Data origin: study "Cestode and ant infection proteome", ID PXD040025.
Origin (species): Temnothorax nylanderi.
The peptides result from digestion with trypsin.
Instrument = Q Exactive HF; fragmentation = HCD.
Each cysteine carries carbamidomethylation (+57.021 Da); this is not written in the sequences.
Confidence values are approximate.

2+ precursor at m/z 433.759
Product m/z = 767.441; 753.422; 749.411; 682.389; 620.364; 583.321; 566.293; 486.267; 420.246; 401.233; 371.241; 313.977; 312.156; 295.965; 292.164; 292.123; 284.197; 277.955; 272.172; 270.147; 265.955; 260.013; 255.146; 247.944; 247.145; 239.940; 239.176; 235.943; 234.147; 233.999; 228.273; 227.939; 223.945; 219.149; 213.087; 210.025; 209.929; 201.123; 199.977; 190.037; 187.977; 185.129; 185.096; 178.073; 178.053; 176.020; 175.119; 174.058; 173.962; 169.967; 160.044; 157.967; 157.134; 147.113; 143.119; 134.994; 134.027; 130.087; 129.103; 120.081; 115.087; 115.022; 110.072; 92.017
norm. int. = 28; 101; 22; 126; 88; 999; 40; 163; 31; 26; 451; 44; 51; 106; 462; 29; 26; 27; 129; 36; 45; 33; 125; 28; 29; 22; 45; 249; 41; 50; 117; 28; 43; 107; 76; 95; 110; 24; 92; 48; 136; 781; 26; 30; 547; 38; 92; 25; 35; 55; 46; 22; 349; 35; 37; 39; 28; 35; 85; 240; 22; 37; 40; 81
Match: LAVPDVPR
Confidence in the match: firm, 99%
Competing matches: n/a
Calculated monoisotopic mass: 865.5022 Da
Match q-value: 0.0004
Neutral mass: 865.503 Da
Order not fixed by the main ion series: none
Annotated peaks: 157.134 a2, 175.119 y1, 185.129 b2, 213.087 PD internal, 255.146 y2-NH3, 272.172 y2, 284.197 b3, 292.164 y5(2+), 312.156 VPD internal, 371.241 y3, 486.267 y4, 566.293 y5-NH3, 583.321 y5, 682.389 y6, 753.422 y7